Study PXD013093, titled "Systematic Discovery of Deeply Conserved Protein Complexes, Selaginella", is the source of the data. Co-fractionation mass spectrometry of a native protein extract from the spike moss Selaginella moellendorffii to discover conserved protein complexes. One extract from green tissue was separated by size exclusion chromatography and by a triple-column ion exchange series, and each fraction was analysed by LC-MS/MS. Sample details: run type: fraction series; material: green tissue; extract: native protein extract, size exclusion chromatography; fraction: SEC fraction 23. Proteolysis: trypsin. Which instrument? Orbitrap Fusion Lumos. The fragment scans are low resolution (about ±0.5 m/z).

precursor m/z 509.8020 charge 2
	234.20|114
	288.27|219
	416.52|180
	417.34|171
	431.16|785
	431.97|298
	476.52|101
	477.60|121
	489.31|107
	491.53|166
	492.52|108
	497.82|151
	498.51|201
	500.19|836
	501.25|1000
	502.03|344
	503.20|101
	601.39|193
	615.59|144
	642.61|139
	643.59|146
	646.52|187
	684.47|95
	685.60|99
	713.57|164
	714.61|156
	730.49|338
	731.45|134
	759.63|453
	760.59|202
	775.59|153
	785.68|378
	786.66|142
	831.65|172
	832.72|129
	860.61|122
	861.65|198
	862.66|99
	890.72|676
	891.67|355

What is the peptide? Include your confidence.
KMLAVLESK
Estimated confidence: high, 98%

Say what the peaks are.
234.20 = y2+, 476.52 = y4+, 646.52 = y6+, 759.63 = y7+, 890.72 = y8+, 785.68 = b7+, 501.25 = p-H2O++, 760.59 = y7+ iso1, 786.66 = b7+ iso1, 891.67 = y8+ iso1